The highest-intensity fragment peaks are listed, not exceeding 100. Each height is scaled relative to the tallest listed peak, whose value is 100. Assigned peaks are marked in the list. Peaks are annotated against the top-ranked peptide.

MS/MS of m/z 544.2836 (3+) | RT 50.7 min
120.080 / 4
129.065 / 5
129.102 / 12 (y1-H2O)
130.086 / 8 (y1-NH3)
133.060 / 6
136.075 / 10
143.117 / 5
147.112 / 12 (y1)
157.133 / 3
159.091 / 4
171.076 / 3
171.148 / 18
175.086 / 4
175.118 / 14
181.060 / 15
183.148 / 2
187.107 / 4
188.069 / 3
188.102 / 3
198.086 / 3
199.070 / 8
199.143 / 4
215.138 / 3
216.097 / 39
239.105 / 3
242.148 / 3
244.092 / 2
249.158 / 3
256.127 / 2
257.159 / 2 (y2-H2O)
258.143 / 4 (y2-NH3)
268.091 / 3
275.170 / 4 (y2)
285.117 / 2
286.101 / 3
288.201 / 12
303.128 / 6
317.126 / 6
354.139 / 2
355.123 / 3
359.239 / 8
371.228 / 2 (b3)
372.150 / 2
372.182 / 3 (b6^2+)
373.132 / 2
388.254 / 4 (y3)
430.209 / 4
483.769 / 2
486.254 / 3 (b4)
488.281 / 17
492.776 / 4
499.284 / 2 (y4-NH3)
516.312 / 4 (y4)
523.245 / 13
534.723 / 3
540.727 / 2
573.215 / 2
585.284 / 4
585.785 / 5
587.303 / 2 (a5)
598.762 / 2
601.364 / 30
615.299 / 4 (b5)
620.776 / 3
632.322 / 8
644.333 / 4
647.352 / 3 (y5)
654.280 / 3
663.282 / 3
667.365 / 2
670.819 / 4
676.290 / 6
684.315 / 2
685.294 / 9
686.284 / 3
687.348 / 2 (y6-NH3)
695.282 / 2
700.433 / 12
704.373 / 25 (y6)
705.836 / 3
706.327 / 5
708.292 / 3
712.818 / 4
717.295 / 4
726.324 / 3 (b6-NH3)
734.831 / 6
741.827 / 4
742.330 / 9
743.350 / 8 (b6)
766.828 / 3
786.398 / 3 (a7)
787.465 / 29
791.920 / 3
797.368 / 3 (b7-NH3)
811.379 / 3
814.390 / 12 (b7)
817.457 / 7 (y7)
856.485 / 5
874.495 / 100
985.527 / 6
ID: KIEDEQALGMQLQK
Match probability: 0.99
Mods: none; Bond coverage: 11 of 13; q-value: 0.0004; Precursor neutral mass: 1629.829 Da; Cleavage: one end was not made by the enzyme

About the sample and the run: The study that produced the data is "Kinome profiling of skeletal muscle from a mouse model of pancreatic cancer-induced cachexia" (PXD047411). Source organism: Mus musculus. The sample: strain: C57BL/6J; material: quadriceps muscle; extract: multiplexed kinase inhibitor bead enrichment. The proteins were cleaved with trypsin. Instrument: Q Exactive HF; fragmentation: HCD.